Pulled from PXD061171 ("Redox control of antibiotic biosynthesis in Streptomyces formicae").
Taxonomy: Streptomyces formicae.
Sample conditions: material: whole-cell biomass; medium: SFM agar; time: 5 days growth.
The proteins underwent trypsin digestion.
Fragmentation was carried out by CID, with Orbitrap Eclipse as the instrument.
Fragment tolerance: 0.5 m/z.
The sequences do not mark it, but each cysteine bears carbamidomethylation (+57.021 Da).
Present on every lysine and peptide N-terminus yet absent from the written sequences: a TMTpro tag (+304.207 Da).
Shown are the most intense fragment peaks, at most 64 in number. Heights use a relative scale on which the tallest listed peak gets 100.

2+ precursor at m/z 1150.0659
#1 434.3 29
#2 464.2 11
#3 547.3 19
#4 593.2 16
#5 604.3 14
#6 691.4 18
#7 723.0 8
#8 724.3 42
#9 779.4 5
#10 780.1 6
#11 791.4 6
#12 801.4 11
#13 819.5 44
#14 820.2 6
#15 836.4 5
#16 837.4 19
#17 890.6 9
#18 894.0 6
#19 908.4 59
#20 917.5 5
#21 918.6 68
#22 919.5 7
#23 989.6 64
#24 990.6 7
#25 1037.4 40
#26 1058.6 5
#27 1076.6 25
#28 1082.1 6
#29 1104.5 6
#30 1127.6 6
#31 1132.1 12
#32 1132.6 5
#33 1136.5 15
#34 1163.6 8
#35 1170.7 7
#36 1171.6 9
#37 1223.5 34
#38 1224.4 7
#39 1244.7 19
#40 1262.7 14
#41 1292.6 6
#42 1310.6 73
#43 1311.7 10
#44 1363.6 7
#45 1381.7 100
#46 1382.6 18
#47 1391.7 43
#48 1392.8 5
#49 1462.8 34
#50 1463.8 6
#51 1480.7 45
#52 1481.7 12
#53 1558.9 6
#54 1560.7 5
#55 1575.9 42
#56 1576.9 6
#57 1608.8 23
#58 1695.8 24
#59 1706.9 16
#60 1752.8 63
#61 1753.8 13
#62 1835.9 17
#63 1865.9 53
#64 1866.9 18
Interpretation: ELGSQVASSVEALMECER (confidence 0.99)
Formula: C88[13C]7H160N24[15N]2O35S2
Calculated mass: 2298.1156 Da
Matched intensity: 93%
Bond coverage: 15 of 17
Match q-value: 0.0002
Species: Streptomyces formicae
Measured neutral mass: 2298.117 Da
Labelled peaks:
434.3: b1
464.2: y3
547.3: b2
593.2: y4
604.3: b3
691.4: b4
724.3: y5
791.4: a5
801.4: b5-H2O
819.5: b5
837.4: y6
890.6: a6
908.4: y7
918.6: b6
919.5: b6 iso1
989.6: b7
990.6: b7 iso1
1037.4: y8
1058.6: b8-H2O
1076.6: b8
1136.5: y9
1163.6: b9
1223.5: y10
1224.4: y10 iso1
1244.7: b10-H2O
1262.7: b10
1292.6: y11-H2O
1310.6: y11
1311.7: y11 iso1
1363.6: y12-H2O
1381.7: y12
1382.6: y12 iso1
1391.7: b11
1392.8: b11 iso1
1462.8: b12
1463.8: b12 iso1
1480.7: y13
1481.7: y13 iso1
1558.9: b13-NH3
1575.9: b13
1576.9: b13 iso1
1608.8: y14
1695.8: y15
1706.9: b14
1752.8: y16
1753.8: y16 iso1
1835.9: b15
1865.9: y17
1866.9: y17 iso1